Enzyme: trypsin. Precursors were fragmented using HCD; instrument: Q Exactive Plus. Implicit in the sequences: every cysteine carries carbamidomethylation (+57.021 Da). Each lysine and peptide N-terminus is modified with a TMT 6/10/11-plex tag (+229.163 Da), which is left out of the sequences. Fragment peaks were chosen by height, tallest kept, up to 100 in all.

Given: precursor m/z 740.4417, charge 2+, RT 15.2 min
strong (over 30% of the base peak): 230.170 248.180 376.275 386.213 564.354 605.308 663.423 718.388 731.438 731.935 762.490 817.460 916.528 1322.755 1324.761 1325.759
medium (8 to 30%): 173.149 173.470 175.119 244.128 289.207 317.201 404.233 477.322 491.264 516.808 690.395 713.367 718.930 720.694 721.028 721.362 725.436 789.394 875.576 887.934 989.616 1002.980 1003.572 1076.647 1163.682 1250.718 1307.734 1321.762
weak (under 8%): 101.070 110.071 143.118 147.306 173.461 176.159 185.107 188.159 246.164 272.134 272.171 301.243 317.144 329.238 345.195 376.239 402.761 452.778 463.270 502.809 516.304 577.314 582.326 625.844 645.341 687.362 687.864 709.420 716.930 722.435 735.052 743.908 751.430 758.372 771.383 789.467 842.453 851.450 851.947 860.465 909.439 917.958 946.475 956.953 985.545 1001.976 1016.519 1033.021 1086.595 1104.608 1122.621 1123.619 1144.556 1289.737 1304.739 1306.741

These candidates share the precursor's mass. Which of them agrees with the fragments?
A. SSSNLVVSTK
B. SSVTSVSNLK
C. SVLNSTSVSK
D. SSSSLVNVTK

Option: A; peptide: SSSNLVVSTK.

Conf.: 99%
Interpreted peaks: whole tag (230.170); a1 (289.207); b1 (317.201); a2 (376.239); y1 (376.275); b2 (404.233); a3 (463.270); y2 (477.322); b3 (491.264); y3 (564.354); a4 (577.314); b4 (605.308); y4 (663.423); a5 (690.395); b5 (718.388); precursor-H2O^2+ (731.438); precursor-H2O^2+ M+1 (731.935); y5 (762.490); a6 (789.467); b6 (817.460); y6 (875.576); b7 (916.528); b8-H2O (985.545); y7 (989.616); y8 (1076.647); b9-H2O (1086.595); b9 (1104.608); y9 (1163.682)